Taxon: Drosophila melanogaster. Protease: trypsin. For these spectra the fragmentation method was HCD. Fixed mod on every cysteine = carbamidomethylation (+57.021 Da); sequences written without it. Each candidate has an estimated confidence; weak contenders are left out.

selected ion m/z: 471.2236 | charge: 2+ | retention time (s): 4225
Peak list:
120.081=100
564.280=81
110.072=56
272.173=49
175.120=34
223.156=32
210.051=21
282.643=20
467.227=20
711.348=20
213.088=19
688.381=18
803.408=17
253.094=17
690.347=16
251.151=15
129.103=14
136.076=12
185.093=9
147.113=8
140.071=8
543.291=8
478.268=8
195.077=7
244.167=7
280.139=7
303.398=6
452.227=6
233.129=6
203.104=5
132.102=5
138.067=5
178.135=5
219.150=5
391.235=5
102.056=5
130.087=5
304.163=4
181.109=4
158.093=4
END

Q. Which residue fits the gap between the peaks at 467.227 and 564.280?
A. The interval measures 97.053 and matches proline (P), residue mass 97.053.

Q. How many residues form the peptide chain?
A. 7 amino acid residues.

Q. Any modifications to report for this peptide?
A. Modifications to report: none.

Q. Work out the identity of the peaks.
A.
175.120: y1
304.163: y2
467.227: y3
564.280: y4
282.643: y4^2
711.348: y5
158.093: y1-NH3
213.088: b2-H2O
102.056: a1
203.104: a2
120.081: imm F
136.076: imm Y

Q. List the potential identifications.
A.
#1 ETFPYER (confidence 0.99)

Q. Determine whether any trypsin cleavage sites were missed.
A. There are none.

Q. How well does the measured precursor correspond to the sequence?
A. Calc. m/z 471.2218, error +3.8 ppm.

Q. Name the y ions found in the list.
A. y1, y2, y3, y4 and y5.

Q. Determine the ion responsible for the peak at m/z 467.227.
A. That peak, m/z 467.227, is y3: the last 3 residues (YER), charge 1+.